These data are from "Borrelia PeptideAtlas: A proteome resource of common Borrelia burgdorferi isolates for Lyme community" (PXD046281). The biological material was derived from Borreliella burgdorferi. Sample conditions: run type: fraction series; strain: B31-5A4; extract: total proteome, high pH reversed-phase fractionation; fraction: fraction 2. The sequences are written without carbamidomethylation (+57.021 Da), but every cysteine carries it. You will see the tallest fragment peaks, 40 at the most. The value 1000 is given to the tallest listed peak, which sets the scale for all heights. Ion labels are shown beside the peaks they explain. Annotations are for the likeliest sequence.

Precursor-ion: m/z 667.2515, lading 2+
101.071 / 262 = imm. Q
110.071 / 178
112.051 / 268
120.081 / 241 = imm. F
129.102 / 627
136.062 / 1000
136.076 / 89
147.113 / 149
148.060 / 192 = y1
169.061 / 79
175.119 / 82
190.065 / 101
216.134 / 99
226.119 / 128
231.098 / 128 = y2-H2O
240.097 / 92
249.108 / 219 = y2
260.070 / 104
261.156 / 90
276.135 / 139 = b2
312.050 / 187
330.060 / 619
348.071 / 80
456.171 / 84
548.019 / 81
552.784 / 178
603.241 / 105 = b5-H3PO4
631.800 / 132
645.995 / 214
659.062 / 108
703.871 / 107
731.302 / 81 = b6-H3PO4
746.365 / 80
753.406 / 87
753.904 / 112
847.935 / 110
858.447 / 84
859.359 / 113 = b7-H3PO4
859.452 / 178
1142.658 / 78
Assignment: FQS(+79.97)EEQQQTE
Estimated probability: 0.95
Also possible: none
Calculated mass: 1332.4871 Da | Precursor error: +1.0 ppm | Intensity explained: 21% | Bond coverage: 3 of 9 | Residues whose order the peaks leave open: F1-Q2, S3-Q8